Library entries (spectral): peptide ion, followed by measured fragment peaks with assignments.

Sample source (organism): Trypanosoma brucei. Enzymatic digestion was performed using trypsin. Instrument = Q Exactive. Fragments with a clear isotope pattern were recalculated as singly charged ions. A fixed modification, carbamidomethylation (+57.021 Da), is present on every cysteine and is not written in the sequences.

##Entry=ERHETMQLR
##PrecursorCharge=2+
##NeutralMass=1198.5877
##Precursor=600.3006
# m/z;norm. int.;Annotation
101.072;4;Q immonium
102.056;2;a1
110.072;6;H immonium
116.071;1;
126.055;9;
129.103;12;
130.087;2;
138.055;5;
145.097;8;
147.113;3;
168.066;3;
173.093;3;
175.119;6;y1
201.124;3;
203.103;3;
204.087;8;
226.120;2;
231.098;4;
269.125;3;b2-NH3
286.152;2;b2
349.072;1;
420.690;1;
484.727;1;
487.402;1;
505.863;5;
512.691;2;
521.653;5;
521.752;2;
549.904;4;
582.784;2;
583.279;1;
588.493;3;
591.300;7;p-H2O++
592.319;5;
648.348;3;y5
777.388;1;y6
912.393;2;b7
914.447;5;y7
914.457;3;
923.417;9;
1070.553;11;y8
1199.595;100;p
$$$$
Est. probability: 99%

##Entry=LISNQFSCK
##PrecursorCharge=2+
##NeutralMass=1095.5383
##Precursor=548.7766
# m/z;norm. int.;Annotation
101.072;14;Q immonium
102.056;20;
104.053;7;
110.072;24;
112.087;6;
116.071;7;
120.081;23;F immonium
129.066;5;
129.103;40;y1-H2O
130.087;14;y1-NH3
133.044;17;C(cam) immonium
136.076;27;
141.066;6;
147.113;26;y1
157.061;5;
157.097;6;
158.092;14;
159.092;5;
166.061;7;
167.081;19;
169.134;17;
171.149;4;
173.129;10;
175.119;49;
184.072;12;
185.056;12;
185.092;10;
185.164;5;
186.087;5;
187.071;5;
187.107;6;
187.144;6;
197.129;16;
199.181;71;a2
201.124;14;
202.083;23;
212.067;5;
215.085;6;
215.140;12;
217.137;6;
226.155;5;
227.176;13;b2
230.078;46;
233.096;8;
241.082;6;
242.150;18;
243.079;5;
244.166;22;
245.095;10;
245.127;6;
251.151;11;
270.108;8;
307.143;11;y2
308.125;9;
325.150;4;
326.135;7;
330.138;7;
341.220;17;
343.162;25;
394.176;19;y3
399.154;6;
412.184;8;
451.232;11;
469.288;4;
477.210;6;
482.238;16;
508.286;6;
515.262;17;
532.250;4;
541.243;16;y4
569.269;61;
580.276;11;
584.309;4;
616.304;4;
633.353;7;
651.295;5;y5-H2O
652.282;7;y5-NH3
668.336;38;
699.338;12;
700.363;17;
709.314;12;
720.391;18;
737.367;9;
755.368;100;
783.342;5;y6
801.404;8;
813.386;29;
822.394;6;
827.401;13;
838.352;14;
852.385;13;
853.375;9;
868.456;38;
870.377;78;y7
925.455;8;
946.492;10;
983.458;13;y8
1045.558;4;
1078.550;10;
1097.548;62;
$$$$
Est. probability: 99%

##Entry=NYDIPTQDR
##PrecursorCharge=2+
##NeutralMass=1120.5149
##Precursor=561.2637
# m/z;norm. int.;Annotation
101.071;5;Q immonium
102.055;4;
110.072;12;
120.081;14;
129.103;10;
130.086;3;
133.043;4;
136.076;18;Y immonium
145.097;4;
146.060;4;
147.113;6;
155.118;2;
158.094;2;y1-NH3
166.086;5;
173.092;3;
175.119;18;y1
176.107;2;
181.061;6;
183.113;3;
185.165;9;
187.144;3;
197.129;5;
198.088;8;
200.140;3;
201.124;3;
213.160;2;
215.139;20;
219.150;3;
221.129;49;
225.123;3;
226.119;3;
233.092;6;
240.134;3;
243.134;4;
249.124;14;
250.119;39;a2
255.145;4;
261.087;8;b2-NH3
272.172;5;
278.114;34;b2
303.177;5;
304.133;3;
307.145;2;
308.161;3;
326.171;9;internal DIP
329.181;2;
351.204;5;
375.130;2;b3-H2O
375.203;2;
376.114;5;b3-NH3
378.181;2;
379.198;4;
386.213;2;
393.140;31;b3
397.210;2;
431.237;10;
478.261;2;
519.253;3;y4
541.245;3;
543.256;2;
544.324;7;
545.323;9;
549.280;13;
565.266;2;
598.292;2;y5-H2O
599.281;6;y5-NH3
612.281;3;
616.306;100;y5
618.298;2;
663.316;2;
664.309;4;
666.275;5;
680.302;5;
687.330;2;
704.351;10;
705.353;28;
707.334;2;
729.391;25;y6
775.387;5;
776.391;11;
777.379;6;
778.353;16;
782.384;2;
844.416;41;y7
876.441;5;
877.436;25;
907.433;4;
915.410;13;
1017.463;10;
1029.443;12;
1168.512;4;
1185.542;20;
1251.552;5;
1268.574;17;
1315.557;4;
1332.573;17;
1350.617;4;
1367.640;18;
1431.642;9;
1471.672;6;
$$$$
Est. probability: 99%

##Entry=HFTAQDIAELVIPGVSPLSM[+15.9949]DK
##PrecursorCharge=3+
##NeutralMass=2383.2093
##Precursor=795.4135
# m/z;norm. int.;Annotation
101.072;6;Q immonium
102.055;15;E immonium
104.053;6;M immonium
110.072;22;H immonium
115.087;4;
120.081;37;F immonium
129.066;4;
129.103;25;y1-H2O
130.087;10;y1-NH3
136.076;26;
143.119;2;
147.113;17;y1
155.082;13;
157.133;4;
159.076;5;
159.093;6;
169.097;5;
169.133;3;
173.129;20;
175.119;16;
183.113;4;
186.124;21;
187.108;5;
187.144;3;
197.128;3;
199.180;6;
201.087;16;
201.124;21;
211.144;6;
212.103;5;
214.119;14;
215.139;11;
216.097;6;
217.082;6;
219.113;5;
219.150;2;
226.155;2;
227.176;4;
228.134;4;
229.119;16;
231.115;5;
243.135;5;
244.093;5;
245.130;4;
249.124;12;
258.145;8;
276.156;4;
277.119;4;
301.116;4;
301.150;3;internal TAQ
302.173;3;
315.131;3;internal AQD
341.184;3;internal PGVS
389.239;9;
492.209;3;
496.209;4;y4
507.238;12;b9++
537.306;8;
585.283;3;b5
642.351;4;y6-CH4SO
645.302;3;
647.338;4;
665.345;10;
695.377;25;
700.307;12;b6
706.341;20;y6
712.671;3;
713.344;6;
729.382;3;y7-CH4SO
762.868;4;
765.368;4;
778.437;10;
779.362;12;
787.380;4;
790.386;4;
793.379;6;y7
813.385;18;
813.391;12;b7
826.414;36;
870.468;3;
878.433;24;
884.426;29;b8
891.528;18;
903.483;3;
918.430;3;
939.489;28;
982.525;30;y10-CH4SO
983.513;8;
990.595;3;
991.535;6;
1008.484;3;
1013.470;73;b9
1046.525;100;y10
1048.523;3;
1126.554;29;b10
1225.623;21;b11
1255.586;3;
2048.788;2;
2268.329;3;
2336.826;2;
$$$$
Est. probability: 99%